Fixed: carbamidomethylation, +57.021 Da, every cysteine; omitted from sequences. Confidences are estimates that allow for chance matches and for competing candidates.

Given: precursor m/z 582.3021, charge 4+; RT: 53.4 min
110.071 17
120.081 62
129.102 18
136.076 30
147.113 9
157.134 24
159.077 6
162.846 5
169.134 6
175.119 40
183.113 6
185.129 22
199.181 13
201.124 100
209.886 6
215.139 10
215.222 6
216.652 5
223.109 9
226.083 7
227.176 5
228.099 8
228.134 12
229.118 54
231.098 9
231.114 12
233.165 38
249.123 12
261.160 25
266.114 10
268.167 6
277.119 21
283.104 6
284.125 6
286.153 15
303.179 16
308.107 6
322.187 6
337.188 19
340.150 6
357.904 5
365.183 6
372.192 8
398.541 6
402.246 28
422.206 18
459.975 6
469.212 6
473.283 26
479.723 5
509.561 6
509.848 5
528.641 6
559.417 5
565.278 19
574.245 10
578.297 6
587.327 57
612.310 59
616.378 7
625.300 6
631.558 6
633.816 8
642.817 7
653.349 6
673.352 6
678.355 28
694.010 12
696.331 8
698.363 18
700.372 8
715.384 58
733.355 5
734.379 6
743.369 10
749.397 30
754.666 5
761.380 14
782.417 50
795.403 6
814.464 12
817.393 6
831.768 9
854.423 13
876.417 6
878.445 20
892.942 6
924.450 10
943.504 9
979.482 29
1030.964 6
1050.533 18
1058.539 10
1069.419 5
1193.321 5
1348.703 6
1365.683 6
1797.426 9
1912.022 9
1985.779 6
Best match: [Acetyl]-VEFLLNAHSSKDEVQNAVQR (0.85)
Calculated mass: 2325.1713 Da | Precursor error: +3.4 ppm | Intensity explained: 25% | Cleavages seen: 9 of 19 | Protein's organism: Homo sapiens | Observed mass: 2325.179 Da | Order not fixed by the main ion series: V1-K11
Peak identities: immonium H = 110.071; immonium F = 120.081; y1 = 175.119; y2-17 = 286.153; y2 = 303.179; y3 = 402.246; y4 = 473.283; y5 = 587.327; y6-17 = 698.363; y6 = 715.384; y7 = 814.464; y8 = 943.504; y9 = 1058.539; b12-18 = 1365.683

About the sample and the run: The material is from Homo sapiens. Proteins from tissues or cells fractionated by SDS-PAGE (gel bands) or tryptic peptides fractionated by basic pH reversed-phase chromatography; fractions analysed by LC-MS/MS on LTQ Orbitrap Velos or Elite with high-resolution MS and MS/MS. Experimental condition: clinical group: histologically normal; time: adult; material: rectum; extract: SDS-PAGE gel protein fractionation; method: gel fractionation, LTQ Orbitrap Elite; fraction: 06. The protease used was trypsin. Fragmentation was done with HCD.